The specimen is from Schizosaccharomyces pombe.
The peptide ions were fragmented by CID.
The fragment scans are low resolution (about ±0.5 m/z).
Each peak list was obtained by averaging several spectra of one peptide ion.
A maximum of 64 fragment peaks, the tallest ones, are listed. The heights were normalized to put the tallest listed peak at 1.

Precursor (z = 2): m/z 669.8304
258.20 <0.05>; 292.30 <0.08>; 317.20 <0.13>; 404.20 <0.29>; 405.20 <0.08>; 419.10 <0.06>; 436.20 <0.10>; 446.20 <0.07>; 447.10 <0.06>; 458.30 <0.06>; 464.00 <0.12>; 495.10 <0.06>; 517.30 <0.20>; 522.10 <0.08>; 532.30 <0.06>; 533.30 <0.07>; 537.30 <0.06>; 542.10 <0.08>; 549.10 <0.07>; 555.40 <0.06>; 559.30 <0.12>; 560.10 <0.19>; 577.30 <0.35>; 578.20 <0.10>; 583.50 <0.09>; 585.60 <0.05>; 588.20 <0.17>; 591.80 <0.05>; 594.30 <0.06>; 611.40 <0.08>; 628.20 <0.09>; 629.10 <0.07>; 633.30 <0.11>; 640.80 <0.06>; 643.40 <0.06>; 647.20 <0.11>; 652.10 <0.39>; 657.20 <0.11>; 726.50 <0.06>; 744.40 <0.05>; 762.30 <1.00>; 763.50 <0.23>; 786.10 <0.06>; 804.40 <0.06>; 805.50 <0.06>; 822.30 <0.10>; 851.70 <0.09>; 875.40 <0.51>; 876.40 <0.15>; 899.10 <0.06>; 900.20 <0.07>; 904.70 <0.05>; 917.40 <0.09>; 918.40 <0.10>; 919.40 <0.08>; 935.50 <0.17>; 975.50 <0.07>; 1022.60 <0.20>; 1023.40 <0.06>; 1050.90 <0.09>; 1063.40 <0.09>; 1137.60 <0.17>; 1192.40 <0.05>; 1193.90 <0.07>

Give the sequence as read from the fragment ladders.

Precursor m/z = 669.8304, charge = 2+, neutral mass = 1337.646 Da.

From a start of water plus a proton (19.018), the y ions read from the C-terminal end:
y? 404.20: +385.18 = an unresolved gap
y? 517.30: +113.10 = L/I
y? 588.20: +70.90 = A
y? 762.30: +174.10 = a gap that may be A + C, or S + S (this step gives no order)
y? 875.40: +113.10 = L/I
y? 1022.60: +147.20 = F
y? 1137.60: +115.00 = D
The last y ion falls 201.05 short of MH+, which corresponds to a gap that may be N + S (this step gives no order)

Reading the b ions from the N-terminus, with a proton (1.007) as the start:
b? 317.20: +316.19 = an unresolved gap
b? 464.00: +146.80 = F
b? 577.30: +113.30 = L/I
b? 822.30: +245.00 = a gap that may be M + N (this step gives no order)
b? 935.50: +113.20 = L/I
b? 1063.40: +127.90 = a gap that may be K/Q, or A + G (this step gives no order)
b? 1192.40: +129.00 = E
What remains between the final b ion and the whole peptide (MH+, less water)? 128.24 = K/Q

Putting the steps together: <gap 201.05>DFL<gap 174.10>AL<gap 127.90>E(K/Q). This is not a full sequence. L stands for leucine or isoleucine, which have the same mass.

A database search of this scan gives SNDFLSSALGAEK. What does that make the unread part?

The gap of 201.05 is SN, calculated 201.075.
The gap of 174.10 is SS, calculated 174.064.
The gap of 127.90 is GA, calculated 128.059.
Peptide mass: 1337.646 Da (calculated).

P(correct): 99%
Ion assignments: 258.20: y2-H2O, 317.20: b3, 404.20: y4, 405.20: y4 isotope, 436.20: a4, 446.20: b4-H2O, 464.00: b4, 517.30: y5, 559.30: b5-H2O, 560.10: b5-NH3, 577.30: b5, 578.20: b5 isotope, 588.20: y6, 647.20: b6-NH3, 744.40: y8-H2O, 762.30: y8, 804.40: b8-H2O, 822.30: b8, 875.40: y9, 876.40: y9 isotope, 917.40: b9-H2O, 918.40: b9-NH3, 935.50: b9, 975.50: b10-NH3, 1022.60: y10, 1023.40: y10 isotope, 1063.40: b11, 1137.60: y11, 1192.40: b12